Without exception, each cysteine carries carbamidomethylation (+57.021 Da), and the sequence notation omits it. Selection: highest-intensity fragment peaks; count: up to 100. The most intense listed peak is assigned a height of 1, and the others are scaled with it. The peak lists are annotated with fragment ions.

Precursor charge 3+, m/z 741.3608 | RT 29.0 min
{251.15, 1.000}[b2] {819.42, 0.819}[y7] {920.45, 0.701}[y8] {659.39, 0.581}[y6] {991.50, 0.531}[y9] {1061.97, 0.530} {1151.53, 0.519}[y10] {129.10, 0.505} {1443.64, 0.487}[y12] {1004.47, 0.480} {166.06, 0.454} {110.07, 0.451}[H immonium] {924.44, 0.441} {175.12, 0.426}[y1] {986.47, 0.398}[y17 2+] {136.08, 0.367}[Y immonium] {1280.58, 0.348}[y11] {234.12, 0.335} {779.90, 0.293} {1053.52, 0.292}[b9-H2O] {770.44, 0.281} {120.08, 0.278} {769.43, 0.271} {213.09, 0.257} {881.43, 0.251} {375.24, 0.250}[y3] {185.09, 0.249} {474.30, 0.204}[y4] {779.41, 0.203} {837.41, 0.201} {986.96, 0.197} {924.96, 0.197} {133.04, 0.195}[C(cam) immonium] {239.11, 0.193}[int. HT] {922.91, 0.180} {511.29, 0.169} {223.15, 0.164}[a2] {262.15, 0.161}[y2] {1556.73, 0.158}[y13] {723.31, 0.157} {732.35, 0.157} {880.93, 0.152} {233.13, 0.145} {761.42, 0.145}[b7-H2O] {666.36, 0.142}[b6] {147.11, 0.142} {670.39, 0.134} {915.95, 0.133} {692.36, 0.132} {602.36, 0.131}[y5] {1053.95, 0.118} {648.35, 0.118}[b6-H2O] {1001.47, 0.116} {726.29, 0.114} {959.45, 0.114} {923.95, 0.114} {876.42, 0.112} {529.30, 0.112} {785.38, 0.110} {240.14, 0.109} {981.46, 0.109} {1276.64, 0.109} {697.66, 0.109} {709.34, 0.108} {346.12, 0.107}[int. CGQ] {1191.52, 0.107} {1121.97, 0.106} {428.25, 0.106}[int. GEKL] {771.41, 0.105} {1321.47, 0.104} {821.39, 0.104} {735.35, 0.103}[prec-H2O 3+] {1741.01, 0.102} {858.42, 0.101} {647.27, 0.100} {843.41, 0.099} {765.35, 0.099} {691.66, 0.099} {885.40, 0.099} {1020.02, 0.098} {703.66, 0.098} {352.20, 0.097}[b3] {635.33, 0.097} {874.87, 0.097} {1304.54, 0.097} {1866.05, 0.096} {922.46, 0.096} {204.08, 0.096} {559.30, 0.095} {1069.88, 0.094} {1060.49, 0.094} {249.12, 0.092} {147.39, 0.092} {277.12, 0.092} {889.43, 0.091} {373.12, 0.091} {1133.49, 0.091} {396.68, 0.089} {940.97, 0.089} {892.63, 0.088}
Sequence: IHTGEKLYECATCGQVLSR
Confidence: 99%
Mods: only the fixed ones | Monoisotopic mass: 2221.0620 Da | Mass error: -0.6 ppm | Intensity explained: 44% | Measured neutral mass: 2221.061 Da | Order not fixed by the main ion series: I1-H2, G4-K6

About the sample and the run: Conditions of this sample: run type: standard. Fragmentation by HCD. Material: synthetic peptides.